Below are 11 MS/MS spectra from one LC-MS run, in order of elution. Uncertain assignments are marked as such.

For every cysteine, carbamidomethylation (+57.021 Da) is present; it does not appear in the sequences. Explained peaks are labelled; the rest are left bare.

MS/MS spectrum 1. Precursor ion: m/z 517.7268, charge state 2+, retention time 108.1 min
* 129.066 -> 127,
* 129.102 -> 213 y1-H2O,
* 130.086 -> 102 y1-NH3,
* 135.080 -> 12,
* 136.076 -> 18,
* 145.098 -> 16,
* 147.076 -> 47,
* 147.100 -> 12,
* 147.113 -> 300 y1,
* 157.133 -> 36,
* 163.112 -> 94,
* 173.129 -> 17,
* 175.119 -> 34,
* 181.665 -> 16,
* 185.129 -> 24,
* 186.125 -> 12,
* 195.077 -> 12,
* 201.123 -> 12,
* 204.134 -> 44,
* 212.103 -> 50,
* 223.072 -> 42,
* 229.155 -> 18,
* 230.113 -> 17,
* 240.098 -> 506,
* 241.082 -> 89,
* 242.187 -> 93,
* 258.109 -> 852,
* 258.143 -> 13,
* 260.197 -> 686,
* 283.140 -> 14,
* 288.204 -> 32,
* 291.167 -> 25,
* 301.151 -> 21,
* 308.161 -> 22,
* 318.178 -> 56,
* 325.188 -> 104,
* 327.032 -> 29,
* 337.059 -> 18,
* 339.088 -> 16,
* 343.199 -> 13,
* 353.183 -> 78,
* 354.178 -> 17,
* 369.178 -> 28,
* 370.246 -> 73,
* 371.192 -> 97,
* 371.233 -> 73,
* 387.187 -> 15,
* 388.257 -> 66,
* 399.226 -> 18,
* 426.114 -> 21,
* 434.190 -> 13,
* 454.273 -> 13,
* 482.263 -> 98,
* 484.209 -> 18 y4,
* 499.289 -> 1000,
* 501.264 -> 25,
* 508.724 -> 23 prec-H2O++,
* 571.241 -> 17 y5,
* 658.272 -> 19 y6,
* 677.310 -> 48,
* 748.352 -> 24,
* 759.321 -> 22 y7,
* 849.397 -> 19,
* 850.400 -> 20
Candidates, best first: {"QFTSSSSM[+31.9898]K": "40%"}

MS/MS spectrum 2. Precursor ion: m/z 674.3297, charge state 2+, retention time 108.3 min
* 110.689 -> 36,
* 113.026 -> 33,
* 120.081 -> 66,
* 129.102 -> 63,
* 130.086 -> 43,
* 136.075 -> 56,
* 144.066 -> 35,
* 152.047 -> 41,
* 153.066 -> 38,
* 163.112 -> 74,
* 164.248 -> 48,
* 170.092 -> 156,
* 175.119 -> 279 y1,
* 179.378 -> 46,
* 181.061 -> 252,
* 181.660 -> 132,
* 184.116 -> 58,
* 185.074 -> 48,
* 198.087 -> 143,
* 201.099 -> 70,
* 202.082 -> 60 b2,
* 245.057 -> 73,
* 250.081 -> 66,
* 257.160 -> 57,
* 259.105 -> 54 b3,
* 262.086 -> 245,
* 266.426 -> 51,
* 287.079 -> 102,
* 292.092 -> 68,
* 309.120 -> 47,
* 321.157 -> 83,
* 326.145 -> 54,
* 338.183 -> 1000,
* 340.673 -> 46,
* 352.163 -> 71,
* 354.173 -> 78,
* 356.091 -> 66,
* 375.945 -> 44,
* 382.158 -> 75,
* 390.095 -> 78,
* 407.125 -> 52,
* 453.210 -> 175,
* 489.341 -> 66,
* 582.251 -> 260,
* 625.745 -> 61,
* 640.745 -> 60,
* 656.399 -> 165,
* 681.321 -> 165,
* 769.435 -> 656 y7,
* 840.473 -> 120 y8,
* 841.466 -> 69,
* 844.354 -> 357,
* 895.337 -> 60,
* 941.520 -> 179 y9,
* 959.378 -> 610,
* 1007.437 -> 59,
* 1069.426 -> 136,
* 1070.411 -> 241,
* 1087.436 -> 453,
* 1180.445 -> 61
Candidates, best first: {"SNGM[+15.9949]TAPNALAQR at M+1": "99%"}
Bonds covered: 6 of 12
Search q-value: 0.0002
Protein: Phenolphthiocerol/phthiocerol polyketide synthase subunit D (ppsD, P9WQE3)
Stretches of unproven order: S1-N2, P7-Q12

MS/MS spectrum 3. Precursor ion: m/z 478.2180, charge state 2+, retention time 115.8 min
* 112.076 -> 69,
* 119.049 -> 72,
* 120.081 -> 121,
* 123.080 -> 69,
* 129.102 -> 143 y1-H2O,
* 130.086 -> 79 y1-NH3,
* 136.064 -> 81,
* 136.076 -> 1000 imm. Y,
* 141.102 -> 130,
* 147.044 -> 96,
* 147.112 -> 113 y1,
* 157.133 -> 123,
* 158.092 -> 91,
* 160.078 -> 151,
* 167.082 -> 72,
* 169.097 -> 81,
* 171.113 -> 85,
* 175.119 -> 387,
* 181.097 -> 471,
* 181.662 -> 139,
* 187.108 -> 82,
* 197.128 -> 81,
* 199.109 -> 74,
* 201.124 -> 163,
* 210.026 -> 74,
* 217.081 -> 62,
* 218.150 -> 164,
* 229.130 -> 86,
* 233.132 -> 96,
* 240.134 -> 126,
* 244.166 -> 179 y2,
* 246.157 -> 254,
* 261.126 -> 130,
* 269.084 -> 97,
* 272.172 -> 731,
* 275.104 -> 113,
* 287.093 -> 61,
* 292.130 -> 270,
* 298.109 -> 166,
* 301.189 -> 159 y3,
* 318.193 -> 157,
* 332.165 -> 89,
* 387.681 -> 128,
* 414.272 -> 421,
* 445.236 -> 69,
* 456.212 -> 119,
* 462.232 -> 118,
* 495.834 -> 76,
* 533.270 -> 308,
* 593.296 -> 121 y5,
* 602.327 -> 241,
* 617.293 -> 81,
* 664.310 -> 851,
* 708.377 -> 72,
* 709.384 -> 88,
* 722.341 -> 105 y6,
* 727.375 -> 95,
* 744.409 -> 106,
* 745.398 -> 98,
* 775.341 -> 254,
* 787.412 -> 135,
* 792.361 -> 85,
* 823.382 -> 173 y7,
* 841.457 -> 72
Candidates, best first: {"MTEYEGPK at M+1": "90%"}
Bonds covered: 6 of 7
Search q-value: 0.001
Protein: Bacterioferritin BfrB (bfrB, P9WNE5)
Stretches of unproven order: Y4-E5

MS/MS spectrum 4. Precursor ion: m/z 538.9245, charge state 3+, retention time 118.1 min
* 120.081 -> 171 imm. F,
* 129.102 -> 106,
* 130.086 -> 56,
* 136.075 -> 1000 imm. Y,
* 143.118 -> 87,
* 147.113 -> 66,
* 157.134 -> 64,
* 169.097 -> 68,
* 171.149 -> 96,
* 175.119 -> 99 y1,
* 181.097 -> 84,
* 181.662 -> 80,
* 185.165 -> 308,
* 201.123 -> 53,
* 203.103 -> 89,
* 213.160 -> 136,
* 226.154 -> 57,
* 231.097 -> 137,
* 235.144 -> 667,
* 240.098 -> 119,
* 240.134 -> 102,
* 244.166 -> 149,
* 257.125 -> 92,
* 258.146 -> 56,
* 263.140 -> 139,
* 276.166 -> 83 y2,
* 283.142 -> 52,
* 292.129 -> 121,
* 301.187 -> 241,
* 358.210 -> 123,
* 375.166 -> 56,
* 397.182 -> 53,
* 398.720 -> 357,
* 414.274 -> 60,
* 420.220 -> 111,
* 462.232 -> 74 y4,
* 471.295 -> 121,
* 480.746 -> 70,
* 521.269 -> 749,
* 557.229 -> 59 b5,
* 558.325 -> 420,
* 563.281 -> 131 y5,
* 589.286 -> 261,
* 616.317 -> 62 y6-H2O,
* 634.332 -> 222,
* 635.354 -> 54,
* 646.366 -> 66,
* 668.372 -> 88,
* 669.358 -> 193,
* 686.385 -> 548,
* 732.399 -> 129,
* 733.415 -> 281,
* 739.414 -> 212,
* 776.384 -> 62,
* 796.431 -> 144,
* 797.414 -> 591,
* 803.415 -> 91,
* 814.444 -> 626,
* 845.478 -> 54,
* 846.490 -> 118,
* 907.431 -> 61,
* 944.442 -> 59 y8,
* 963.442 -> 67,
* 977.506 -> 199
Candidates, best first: {"DGQQQIFYATGETR at M+1": "65%"}

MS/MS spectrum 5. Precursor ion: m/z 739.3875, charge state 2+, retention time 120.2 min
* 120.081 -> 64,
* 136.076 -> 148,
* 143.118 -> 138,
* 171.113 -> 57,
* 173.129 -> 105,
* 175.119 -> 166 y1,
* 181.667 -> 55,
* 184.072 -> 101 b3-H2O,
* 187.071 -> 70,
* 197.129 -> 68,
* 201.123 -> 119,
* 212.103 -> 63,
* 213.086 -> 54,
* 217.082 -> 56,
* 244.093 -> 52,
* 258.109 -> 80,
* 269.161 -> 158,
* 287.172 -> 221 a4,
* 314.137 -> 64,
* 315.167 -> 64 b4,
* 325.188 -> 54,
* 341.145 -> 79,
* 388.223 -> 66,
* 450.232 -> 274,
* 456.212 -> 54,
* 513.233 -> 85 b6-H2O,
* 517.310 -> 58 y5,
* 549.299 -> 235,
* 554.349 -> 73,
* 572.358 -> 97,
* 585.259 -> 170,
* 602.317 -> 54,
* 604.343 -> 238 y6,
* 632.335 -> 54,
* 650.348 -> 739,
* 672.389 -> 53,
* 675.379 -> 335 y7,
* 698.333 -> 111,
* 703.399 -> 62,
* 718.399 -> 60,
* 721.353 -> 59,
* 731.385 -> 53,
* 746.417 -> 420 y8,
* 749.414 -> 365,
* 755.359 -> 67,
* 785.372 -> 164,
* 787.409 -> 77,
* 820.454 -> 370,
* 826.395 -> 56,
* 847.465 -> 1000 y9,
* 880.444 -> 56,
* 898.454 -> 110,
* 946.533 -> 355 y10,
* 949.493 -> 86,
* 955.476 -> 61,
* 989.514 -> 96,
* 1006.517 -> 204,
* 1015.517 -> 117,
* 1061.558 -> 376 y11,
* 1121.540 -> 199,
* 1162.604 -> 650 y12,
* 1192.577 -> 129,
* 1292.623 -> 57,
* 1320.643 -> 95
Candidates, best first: {"GSGITDVTAASAATVR at M+1": "99%"}
Bonds covered: 9 of 15
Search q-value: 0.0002
Protein: Transcription-repair-coupling factor (mfd, P9WMQ5)
Stretches of unproven order: G1-I4, A12-V15

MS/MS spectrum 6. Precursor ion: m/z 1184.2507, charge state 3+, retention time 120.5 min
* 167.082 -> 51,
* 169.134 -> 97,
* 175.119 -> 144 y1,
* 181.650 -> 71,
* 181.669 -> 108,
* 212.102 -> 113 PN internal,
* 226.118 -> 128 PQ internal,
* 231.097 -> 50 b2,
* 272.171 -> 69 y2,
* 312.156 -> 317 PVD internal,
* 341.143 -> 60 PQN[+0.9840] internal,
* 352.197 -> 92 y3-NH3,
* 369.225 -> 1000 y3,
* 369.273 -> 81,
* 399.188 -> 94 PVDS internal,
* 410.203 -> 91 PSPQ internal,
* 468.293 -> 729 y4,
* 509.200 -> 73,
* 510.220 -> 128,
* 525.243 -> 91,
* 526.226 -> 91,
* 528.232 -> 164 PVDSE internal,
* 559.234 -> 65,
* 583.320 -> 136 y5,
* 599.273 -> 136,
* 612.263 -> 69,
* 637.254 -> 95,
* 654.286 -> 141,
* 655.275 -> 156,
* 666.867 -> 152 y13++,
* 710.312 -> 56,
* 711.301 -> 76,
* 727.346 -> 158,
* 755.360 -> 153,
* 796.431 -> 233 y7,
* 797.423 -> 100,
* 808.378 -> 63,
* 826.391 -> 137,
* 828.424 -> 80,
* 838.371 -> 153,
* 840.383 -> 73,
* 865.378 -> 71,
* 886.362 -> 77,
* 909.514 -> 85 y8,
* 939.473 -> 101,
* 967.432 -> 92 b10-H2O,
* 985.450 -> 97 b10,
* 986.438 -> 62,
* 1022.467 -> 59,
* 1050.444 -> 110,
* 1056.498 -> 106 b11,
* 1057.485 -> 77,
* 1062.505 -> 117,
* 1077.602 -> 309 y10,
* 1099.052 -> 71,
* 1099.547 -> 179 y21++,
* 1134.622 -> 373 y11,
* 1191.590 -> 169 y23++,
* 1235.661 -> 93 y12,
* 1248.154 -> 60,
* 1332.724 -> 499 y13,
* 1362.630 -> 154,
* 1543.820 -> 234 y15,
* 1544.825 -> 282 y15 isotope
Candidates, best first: {"TEPVDSEAGVALPSPQN[+0.9840]GEQPNPTGPALNVDVPPR": "80%", "TEPVDSEAGVALPSPQNGEQPN[+0.9840]PTGPALNVDVPPR": "5%", "TEPVDSEAGVALPSPQNGEQ[+0.9840]PNPTGPALNVDVPPR": "5%"}
Protein: Polyketide synthase Pks13 (pks13, I6X8D2)

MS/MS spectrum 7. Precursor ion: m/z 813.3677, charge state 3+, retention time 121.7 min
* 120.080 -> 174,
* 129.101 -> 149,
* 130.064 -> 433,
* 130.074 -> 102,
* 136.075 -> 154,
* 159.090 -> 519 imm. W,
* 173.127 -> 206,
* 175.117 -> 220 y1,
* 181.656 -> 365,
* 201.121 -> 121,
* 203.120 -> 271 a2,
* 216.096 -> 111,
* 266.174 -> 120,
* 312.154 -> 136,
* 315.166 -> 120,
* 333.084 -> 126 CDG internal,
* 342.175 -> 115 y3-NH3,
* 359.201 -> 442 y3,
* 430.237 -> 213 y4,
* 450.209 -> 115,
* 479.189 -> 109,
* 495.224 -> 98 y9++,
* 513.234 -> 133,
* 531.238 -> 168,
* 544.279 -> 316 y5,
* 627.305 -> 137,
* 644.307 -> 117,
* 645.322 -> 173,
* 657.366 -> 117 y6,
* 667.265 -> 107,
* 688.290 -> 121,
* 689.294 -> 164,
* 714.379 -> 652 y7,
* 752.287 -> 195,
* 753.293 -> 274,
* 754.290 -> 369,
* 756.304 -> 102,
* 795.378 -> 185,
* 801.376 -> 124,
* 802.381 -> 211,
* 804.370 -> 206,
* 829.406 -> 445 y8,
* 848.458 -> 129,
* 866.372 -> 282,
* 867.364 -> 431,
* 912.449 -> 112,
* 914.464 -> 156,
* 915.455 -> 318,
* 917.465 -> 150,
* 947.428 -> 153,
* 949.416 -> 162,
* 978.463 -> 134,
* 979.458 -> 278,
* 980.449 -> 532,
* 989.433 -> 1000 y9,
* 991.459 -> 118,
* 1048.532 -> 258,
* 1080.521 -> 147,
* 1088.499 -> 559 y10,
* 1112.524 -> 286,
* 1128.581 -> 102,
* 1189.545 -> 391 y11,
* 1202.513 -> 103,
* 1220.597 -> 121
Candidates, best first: {"MVQNTSTDANWTVCDGLNAPSR at M+1": "90%"}
Bonds covered: 10 of 21
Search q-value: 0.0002
Protein: ESX-3 secretion system ATPase EccB3 (eccB3, P9WNR3)
Stretches of unproven order: M1-W11, P20-S21

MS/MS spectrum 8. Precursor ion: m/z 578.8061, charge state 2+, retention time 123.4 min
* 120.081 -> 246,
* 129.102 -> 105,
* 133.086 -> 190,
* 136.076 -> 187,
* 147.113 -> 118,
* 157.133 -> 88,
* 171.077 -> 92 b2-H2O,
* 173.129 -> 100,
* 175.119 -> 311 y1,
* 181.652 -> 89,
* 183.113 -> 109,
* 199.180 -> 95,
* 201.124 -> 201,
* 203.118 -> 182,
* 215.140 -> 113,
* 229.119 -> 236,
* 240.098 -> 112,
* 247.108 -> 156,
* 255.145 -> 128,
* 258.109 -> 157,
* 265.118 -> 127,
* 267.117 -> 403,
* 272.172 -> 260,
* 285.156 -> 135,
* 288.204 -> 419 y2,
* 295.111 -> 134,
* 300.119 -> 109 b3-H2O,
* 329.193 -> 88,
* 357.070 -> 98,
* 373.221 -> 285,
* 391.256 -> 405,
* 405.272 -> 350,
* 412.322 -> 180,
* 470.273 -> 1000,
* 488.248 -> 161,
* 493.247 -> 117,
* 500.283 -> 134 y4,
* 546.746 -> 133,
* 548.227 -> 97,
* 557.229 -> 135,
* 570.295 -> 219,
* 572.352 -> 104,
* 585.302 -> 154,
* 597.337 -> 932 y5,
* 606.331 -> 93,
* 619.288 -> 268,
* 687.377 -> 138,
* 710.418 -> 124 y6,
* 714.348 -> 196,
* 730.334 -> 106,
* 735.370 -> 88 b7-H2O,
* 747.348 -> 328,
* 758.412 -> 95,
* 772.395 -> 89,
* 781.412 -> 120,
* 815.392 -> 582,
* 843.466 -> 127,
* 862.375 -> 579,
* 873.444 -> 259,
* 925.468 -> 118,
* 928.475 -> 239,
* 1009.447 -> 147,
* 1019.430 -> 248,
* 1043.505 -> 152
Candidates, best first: {"STEQLPPDLR at M+1": "99%"}
Bonds covered: 5 of 9
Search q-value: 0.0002
Protein: UDP-N-acetylmuramate--L-alanine ligase (murC, P9WJL7)
Stretches of unproven order: S1-Q4, P7-D8

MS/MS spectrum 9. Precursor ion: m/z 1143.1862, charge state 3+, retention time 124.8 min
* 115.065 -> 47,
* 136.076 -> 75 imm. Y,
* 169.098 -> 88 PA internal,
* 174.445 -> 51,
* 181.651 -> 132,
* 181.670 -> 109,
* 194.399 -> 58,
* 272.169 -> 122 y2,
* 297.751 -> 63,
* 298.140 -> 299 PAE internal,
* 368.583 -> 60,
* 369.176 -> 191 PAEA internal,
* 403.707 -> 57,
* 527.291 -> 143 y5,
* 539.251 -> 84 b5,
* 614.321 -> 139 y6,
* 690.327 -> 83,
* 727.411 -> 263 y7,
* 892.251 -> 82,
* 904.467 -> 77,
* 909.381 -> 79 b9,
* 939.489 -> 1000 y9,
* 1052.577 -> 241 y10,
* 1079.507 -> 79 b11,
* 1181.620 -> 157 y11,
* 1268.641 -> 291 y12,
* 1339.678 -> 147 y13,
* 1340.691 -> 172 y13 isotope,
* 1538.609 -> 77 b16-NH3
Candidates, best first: {"TPQPDPDASLGCGDGSPAEAYASELPDLSGPTPR at M+2": "90%"}
Bonds covered: 12 of 33
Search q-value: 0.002
Protein: Uncharacterized protein Rv0007 (Rv0007, P9WMA7)
Stretches of unproven order: T1-D5, P6-S9, L10-G11, C12-Y21, P26-D27, G30-T32, P33-R34

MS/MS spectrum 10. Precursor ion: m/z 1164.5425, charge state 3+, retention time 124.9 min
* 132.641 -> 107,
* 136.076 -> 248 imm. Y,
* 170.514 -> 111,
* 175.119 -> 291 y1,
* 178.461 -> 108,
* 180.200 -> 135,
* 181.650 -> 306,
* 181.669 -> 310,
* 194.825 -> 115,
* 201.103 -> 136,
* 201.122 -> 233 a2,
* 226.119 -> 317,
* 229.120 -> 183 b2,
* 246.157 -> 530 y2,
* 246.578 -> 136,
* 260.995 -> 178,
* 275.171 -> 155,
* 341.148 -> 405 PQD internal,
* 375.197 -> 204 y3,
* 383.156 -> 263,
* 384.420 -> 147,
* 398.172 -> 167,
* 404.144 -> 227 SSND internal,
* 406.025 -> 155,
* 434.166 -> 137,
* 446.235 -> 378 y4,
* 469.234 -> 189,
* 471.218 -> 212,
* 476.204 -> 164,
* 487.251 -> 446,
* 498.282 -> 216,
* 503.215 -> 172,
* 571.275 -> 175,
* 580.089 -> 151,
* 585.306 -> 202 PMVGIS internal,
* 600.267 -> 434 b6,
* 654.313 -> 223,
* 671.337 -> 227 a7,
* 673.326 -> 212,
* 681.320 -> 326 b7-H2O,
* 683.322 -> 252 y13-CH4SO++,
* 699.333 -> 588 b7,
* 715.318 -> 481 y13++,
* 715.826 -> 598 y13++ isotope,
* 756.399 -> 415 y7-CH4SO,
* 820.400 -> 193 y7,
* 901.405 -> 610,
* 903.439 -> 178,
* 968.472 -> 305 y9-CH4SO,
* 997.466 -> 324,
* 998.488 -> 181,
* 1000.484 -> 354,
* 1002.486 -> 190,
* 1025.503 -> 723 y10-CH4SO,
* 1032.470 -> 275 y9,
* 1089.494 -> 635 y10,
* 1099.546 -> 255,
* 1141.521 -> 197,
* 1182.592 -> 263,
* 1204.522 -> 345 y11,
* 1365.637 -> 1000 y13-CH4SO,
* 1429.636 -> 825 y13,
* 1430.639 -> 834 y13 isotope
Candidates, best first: {"DLADQGVPMVGISSNDVVTYPQDGPDQM[+15.9949]VAEAR at M+1": "90%"}
Bonds covered: 12 of 32
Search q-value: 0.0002
Protein: Conserved protein (Rv1732c, P71990)
Stretches of unproven order: D1-L2, A3-G6, P8-Y20, P21-Q22, P25-D26, Q27-V29

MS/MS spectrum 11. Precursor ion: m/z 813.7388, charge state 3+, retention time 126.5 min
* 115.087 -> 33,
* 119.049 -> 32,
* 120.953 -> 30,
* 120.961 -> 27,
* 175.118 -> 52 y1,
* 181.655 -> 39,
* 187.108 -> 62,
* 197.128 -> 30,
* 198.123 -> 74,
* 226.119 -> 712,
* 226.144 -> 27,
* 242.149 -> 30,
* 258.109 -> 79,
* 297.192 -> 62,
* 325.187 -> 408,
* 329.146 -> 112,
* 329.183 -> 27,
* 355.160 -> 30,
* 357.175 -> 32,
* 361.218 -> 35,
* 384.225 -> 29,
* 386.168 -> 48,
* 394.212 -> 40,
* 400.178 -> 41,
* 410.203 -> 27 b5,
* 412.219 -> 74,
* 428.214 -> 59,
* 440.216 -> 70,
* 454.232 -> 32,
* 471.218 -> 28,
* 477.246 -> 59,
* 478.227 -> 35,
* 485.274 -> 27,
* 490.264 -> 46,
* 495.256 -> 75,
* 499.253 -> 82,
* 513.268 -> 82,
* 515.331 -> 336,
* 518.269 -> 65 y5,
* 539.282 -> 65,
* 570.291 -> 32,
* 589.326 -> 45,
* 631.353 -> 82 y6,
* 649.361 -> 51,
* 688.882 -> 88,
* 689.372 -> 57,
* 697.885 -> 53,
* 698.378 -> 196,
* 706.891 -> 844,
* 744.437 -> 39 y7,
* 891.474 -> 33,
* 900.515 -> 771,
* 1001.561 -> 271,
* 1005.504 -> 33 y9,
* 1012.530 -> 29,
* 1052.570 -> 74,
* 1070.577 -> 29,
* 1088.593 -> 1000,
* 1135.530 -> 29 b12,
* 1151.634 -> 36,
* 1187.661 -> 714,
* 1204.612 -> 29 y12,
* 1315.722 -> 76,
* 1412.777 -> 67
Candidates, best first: {"SAGPPPVVDADEVGAANM[+15.9949]ILTNGAR at M+1": "90%"}
Bonds covered: 8 of 24
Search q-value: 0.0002
Protein: Pup deamidase/depupylase (dop, P9WNU9)
Stretches of unproven order: S1-P5, P6-E12, G14-A16, N17-M18, T21-A24

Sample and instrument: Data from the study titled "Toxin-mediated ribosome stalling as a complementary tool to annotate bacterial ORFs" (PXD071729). Sample source (organism): Mycobacterium tuberculosis H37Rv. Digestion: trypsin. Mass spectrometer used: Orbitrap Eclipse.